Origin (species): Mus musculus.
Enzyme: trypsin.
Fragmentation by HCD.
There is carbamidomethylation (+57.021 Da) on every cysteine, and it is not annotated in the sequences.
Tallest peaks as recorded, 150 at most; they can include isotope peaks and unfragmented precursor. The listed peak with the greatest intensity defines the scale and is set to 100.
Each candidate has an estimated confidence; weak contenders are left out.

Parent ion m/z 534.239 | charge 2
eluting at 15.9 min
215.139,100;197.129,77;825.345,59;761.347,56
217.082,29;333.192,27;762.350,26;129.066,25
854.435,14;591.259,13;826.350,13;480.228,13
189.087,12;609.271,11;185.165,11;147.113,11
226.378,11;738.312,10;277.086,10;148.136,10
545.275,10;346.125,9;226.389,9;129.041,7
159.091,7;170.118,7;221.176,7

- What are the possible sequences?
  1. EISEEM(ox)WK (confident)

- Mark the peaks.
  y1	147.113
y2	333.192
y3	480.228
y4	609.271
y5	738.312
y6	825.345
y4-CH4SO	545.275
y4-H2O	591.259
y6-CH4SO	761.347
a2	215.139
int SE-CO	189.087
int SE	217.082
int EM(ox)	277.086
int SEE	346.125
W immonium	159.091
y6-CH4SO iso1	762.350
y6 iso1	826.350